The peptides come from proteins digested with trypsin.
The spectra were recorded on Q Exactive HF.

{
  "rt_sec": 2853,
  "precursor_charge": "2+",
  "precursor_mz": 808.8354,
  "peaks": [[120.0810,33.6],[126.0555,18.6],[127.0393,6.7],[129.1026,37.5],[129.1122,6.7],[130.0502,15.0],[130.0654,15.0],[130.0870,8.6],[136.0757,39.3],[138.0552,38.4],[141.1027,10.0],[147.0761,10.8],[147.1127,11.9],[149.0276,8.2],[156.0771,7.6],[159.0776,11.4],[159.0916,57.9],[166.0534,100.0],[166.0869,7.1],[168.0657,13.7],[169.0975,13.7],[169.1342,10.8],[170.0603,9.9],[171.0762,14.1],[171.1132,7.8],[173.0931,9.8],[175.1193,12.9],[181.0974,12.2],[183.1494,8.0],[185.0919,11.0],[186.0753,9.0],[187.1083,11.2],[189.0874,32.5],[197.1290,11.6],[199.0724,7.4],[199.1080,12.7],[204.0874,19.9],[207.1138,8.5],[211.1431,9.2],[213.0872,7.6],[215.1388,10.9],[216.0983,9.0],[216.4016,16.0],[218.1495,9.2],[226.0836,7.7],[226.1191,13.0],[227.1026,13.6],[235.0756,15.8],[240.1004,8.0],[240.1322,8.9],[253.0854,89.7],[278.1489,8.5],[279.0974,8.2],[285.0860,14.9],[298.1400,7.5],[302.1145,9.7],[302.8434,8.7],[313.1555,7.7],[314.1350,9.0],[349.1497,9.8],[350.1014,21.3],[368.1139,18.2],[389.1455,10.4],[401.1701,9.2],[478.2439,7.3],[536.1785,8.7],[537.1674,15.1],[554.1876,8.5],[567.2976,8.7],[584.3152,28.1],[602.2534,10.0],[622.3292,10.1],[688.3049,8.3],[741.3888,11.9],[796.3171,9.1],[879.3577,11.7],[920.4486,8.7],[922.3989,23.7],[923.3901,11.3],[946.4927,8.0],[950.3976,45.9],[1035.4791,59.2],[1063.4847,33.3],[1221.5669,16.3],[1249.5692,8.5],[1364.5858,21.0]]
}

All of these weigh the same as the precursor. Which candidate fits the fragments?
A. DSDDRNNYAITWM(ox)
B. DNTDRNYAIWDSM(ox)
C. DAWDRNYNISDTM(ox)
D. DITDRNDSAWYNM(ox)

Option B, DNTDRNYAIWDSM(ox).

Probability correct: 99%
Identified fragments: immonium R at 129.11, immonium Y at 136.08, immonium W at 159.09, y1+ at 166.05, y2-CH4SO+ at 189.09, y2-H2O+ at 235.08, y2+ at 253.09, NYA internal at 349.15, y3-H2O+ at 350.10, y3+ at 368.11, WDS internal at 389.15, y4-H2O+ at 536.18, y4+ at 554.19, b5+ at 602.25, b7+ at 879.36, a8+ at 922.40, b8+ at 950.40, a9+ at 1035.48, b9+ at 1063.48, a10+ at 1221.57, b10+ at 1249.57, b11+ at 1364.59